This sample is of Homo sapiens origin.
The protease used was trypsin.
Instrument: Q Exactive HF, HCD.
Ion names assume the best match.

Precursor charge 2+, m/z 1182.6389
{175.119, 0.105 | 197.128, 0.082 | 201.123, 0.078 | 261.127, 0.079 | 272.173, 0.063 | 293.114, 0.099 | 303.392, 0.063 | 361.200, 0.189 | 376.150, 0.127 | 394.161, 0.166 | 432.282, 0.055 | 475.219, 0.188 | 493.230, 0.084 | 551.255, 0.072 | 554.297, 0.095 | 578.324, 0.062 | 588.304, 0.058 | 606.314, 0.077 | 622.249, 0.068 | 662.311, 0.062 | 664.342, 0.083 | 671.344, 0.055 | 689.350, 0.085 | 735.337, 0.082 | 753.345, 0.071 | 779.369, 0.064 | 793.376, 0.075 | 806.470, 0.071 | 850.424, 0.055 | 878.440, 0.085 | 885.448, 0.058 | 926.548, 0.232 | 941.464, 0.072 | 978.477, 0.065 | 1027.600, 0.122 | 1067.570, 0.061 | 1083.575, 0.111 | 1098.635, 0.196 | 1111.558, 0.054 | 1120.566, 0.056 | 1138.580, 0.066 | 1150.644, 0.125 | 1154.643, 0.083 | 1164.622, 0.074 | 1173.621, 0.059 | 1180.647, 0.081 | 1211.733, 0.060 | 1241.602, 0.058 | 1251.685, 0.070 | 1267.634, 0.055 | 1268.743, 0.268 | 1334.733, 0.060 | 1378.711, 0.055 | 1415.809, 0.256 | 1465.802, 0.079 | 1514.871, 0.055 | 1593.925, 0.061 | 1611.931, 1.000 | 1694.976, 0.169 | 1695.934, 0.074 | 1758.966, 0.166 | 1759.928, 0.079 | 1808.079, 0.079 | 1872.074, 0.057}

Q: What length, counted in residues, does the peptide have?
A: 21 residues.

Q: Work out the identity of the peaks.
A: 432.282 = y(4); 926.548 = y(8); 1027.600 = y(9) +T; 1098.635 = y(10) +A; 1211.733 = y(11) +I; 1268.743 = y(12) +G; 1415.809 = y(13) +F; 1514.871 = y(14) +V; 1611.931 = y(15) +P; 806.470 = y(15)²⁺; 1758.966 = y(16) +M[+15.9949]; 1872.074 = y(17) +I; 293.114 = b(2) +YE; 394.161 = b(3) +T; 493.230 = b(4) +V; 606.314 = b(5) +I; 753.345 = b(6) +M[+15.9949]; 1593.925 = y(15)-H2O; 1694.976 = y(16)-CH4SO; 376.150 = b(3)-H2O; 475.219 = b(4)-H2O; 588.304 = b(5)-H2O; 689.350 = b(6)-CH4SO; 735.337 = b(6)-H2O; 578.324 = a(5); 1150.644 = precursor-CH4SO²⁺; 1173.621 = precursor-H2O²⁺; 197.128 = internal-PV; 201.123 = internal-TV; 261.127 = internal-IM[+15.9949]

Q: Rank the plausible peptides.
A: {"YETVIM[+15.9949]PVFGIATPFHIATIK": "99%"}

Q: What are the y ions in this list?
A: y4, y8, y9, y10, y11, y12, y13, y14, y15, y16 and y17.

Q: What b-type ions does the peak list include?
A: b2, b3, b4, b5 and b6.